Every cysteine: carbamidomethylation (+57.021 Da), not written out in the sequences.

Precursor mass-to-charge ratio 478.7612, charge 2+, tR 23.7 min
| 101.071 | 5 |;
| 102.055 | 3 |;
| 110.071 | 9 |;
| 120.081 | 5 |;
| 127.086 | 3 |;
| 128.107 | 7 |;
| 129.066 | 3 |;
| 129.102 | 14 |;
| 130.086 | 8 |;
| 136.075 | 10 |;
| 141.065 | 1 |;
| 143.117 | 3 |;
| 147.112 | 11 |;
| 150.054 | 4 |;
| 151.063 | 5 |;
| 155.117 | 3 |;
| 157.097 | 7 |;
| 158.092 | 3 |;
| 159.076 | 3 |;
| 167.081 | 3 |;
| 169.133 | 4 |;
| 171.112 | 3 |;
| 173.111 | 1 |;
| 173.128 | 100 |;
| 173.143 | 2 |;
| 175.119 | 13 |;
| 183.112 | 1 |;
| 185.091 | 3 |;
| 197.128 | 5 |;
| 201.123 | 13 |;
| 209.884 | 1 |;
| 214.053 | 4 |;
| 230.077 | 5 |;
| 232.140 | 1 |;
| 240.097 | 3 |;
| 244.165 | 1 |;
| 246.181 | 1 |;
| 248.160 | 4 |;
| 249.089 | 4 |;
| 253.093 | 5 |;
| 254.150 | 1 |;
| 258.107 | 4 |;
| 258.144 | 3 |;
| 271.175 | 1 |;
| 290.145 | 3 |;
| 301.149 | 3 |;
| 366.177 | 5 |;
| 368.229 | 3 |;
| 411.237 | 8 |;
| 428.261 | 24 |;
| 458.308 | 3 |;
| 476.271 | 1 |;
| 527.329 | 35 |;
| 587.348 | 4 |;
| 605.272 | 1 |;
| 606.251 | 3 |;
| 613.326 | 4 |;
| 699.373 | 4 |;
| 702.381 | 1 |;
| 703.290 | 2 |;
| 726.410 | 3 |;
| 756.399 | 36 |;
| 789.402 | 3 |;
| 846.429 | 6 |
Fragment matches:
y1: 175.119
y2: 232.140
y4: 428.261
y5: 527.329
y7: 699.373
y8: 756.399
b2: 201.123
b3: 258.144
y1-17: 158.092
y4-17: 411.237
b2-18: 183.112
a2: 173.128
internal-VG-28: 129.102
internal-LG-28: 143.117
internal-VG: 157.097
internal-VP-28: 169.133
internal-LG: 171.112
internal-VP: 197.128
internal-GGD: 230.077
internal-PVG: 254.150
Candidate: SLGGDVPVGR
Conf.: 0.99
Elemental formula: C40H69N13O14; Mass error: -0.9 ppm; Cleavages seen: 6 of 9; Source protein: FAS1 domain-containing protein (PHATRDRAFT_49876, B7GC61); Location: 158-167; Measured neutral mass: 955.508 Da; Order taken from the database: S1-L2, G4-D5, P7-V8

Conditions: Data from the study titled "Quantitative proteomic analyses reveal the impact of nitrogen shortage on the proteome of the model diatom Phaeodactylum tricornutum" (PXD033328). Taxonomy: Phaeodactylum tricornutum. Sample conditions: strain: Pt1 CCMP2561; material: cells; time: 7 days. Protein digestion was performed with trypsin. Acquired on Q Exactive HF with HCD.